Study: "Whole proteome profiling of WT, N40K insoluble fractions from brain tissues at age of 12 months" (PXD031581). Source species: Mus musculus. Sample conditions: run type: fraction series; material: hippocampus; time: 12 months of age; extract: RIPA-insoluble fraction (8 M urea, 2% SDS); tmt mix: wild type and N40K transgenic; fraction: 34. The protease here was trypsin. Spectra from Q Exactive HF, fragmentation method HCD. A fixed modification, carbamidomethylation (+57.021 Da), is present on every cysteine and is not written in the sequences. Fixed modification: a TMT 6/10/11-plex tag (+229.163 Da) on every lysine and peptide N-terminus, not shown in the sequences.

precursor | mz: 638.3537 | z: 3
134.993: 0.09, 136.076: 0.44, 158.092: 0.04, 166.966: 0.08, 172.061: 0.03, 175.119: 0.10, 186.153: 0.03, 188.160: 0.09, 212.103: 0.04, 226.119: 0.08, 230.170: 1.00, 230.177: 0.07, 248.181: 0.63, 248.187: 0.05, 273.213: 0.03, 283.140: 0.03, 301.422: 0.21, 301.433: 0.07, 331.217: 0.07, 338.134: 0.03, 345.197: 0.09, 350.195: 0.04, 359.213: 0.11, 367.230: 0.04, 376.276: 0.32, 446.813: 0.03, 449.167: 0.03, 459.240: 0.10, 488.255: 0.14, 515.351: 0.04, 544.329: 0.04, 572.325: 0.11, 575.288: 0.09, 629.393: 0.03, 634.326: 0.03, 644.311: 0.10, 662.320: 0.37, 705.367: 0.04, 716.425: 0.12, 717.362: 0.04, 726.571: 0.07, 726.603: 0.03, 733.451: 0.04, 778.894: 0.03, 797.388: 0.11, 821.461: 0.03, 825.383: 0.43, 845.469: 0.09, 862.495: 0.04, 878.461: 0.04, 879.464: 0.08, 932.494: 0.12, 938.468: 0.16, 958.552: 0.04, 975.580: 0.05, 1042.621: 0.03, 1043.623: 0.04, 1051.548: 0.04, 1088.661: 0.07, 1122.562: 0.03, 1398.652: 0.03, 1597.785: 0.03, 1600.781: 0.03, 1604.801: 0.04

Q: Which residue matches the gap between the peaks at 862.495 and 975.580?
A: The spacing comes out at 113.085. That corresponds to leucine or isoleucine (L/I), residue mass 113.084.

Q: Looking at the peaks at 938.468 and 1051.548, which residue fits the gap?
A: The distance between the peaks is 113.080, which fits the residue mass of leucine or isoleucine (L/I), 113.084.

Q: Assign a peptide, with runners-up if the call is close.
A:
1) EESSYLLESNRK 99%

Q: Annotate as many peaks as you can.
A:
* 376.28 = y1
* 733.45 = y4
* 367.23 = y4^2
* 862.50 = y5
* 975.58 = y6
* 1088.66 = y7
* 359.21 = b1
* 488.26 = b2
* 575.29 = b3
* 662.32 = b4
* 825.38 = b5
* 938.47 = b6
* 1051.55 = b7
* 515.35 = y2-NH3
* 629.39 = y3-NH3
* 716.43 = y4-NH3
* 845.47 = y5-NH3
* 958.55 = y6-NH3
* 644.31 = b4-H2O
* 331.22 = a1
* 634.33 = a4
* 797.39 = a5
* 338.13 = internal SSY
* 136.08 = immonium Y
* 230.17 = tag ion

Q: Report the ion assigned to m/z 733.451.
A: At m/z 733.451 the ion is y4, which denotes the last 4 residues (SNRK), charge 1+.

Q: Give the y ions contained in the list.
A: y1, y4, y5, y6 and y7.

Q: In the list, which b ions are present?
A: b1, b2, b3, b4, b5, b6 and b7.

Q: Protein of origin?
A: Protein RUFY3 (Rufy3, Q9D394), residues 318 to 329.